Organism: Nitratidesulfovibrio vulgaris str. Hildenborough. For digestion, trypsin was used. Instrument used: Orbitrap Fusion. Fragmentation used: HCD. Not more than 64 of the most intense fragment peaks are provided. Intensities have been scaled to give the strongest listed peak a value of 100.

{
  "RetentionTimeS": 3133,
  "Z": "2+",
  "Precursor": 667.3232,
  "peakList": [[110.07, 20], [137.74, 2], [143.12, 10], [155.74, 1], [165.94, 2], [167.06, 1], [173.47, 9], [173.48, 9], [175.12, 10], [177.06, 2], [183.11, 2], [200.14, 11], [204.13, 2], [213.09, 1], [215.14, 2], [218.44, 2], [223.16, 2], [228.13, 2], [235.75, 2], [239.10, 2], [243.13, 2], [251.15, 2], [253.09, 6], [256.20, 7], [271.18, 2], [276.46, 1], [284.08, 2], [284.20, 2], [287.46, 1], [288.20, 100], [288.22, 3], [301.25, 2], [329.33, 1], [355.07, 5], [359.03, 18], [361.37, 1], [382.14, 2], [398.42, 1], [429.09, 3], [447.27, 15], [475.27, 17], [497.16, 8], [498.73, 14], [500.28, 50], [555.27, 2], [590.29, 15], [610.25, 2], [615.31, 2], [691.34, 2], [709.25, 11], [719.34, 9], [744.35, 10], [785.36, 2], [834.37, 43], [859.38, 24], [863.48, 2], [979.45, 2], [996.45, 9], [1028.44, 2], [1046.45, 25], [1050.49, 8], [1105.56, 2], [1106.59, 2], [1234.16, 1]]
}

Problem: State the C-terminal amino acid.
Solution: Arginine, written R.

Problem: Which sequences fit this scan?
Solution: (-17.03)-QLLHDEDPDIR - secure

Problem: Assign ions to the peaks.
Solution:
  175.12 y1
  288.20 y2
  500.28 y4
  615.31 y5
  744.35 y6
  859.38 y7
  996.45 y8
  498.73 y8^2
  555.27 y9^2
  475.27 b4
  590.29 b5
  719.34 b6
  834.37 b7
  1046.45 b9
  271.18 y2-NH3
  1028.44 b9-H2O
  447.27 a4
  691.34 a6
  213.09 internal DP
  223.16 internal LH-CO
  251.15 internal LH
  253.09 internal HD
  382.14 internal HDE
  497.16 internal HDED
  110.07 H immonium

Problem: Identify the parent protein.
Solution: PBS lyase HEAT domain protein repeat-containing protein (DVU_2077, Q72AC0), residues 101 to 111.

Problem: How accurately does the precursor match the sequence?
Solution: Referenced to the computed m/z of 667.3228, the error is +0.6 ppm.